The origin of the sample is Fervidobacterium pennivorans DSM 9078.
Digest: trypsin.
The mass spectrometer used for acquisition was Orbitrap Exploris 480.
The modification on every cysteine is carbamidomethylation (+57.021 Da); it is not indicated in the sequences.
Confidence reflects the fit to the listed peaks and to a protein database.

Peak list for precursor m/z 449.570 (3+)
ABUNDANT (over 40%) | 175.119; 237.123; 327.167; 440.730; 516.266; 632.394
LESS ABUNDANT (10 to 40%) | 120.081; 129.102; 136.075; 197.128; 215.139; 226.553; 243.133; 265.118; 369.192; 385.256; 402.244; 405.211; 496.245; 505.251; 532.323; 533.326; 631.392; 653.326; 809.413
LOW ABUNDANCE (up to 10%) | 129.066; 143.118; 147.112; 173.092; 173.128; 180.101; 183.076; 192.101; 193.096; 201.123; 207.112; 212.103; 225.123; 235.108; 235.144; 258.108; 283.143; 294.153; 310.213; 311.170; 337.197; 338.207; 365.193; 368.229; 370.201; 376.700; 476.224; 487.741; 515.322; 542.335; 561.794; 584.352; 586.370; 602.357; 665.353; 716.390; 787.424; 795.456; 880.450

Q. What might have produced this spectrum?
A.
* (-17.03)-QLLEAGVHFGHR (confidence 99%)

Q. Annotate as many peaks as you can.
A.
- imm. F, 120.081
- int(AG), 129.066
- y1, 175.119
- a2, 197.128
- b2-H2O, 207.112
- int(LE-CO), 215.139
- b2, 225.123
- int(LE), 243.133
- int(EAG), 258.108
- int(GVH), 294.153
- a3, 310.213
- y5 2+, 327.167
- b3, 338.207
- int(AGVH), 365.193
- y6 2+, 376.700
- y7 2+, 405.211
- y8 2+, 440.730
- y9-H2O 2+, 496.245
- y9 2+, 505.251
- y4, 516.266
- y10 2+, 561.794
- y5, 653.326
- y7, 809.413
- y8, 880.450

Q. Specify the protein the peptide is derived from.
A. Small ribosomal subunit protein uS2 (rpsB, H9UEI6), residues 8 to 19.